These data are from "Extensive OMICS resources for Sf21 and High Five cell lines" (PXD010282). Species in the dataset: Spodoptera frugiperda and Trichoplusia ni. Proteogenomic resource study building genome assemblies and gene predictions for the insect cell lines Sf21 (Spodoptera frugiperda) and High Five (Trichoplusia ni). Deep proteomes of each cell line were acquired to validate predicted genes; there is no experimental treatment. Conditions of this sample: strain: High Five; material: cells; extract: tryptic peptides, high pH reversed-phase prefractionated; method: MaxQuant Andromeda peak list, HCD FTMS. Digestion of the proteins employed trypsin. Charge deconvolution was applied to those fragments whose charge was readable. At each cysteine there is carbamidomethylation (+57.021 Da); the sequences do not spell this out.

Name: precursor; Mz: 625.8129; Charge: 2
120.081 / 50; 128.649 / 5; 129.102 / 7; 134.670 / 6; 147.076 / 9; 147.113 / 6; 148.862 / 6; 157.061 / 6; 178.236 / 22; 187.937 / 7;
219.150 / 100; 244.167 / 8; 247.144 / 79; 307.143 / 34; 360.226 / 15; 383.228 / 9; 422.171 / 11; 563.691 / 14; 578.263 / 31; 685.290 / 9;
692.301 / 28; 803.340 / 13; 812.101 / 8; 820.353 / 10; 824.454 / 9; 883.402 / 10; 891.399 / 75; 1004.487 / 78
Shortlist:
* FVIAQNGVDCK - 99%
Modified residues: only the fixed ones
Formula: C54H87N15O17S
Calculated mass: 1249.6125 Da
Precursor mass error: -1.0 ppm
Explained intensity: 81%
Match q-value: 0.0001
Species: Trichoplusia ni
Precursor neutral mass: 1249.611 Da
Order not shown by the fragments: F1-V2, G7-V8
Assignments: 120.081 imm. F | 129.102 y1-H2O | 147.113 y1 | 219.150 a2 | 247.144 b2 | 307.143 y2 | 360.226 b3 | 422.171 y3 | 578.263 y5 | 692.301 y6 | 803.340 y7-NH3 | 820.353 y7 | 891.399 y8 | 1004.487 y9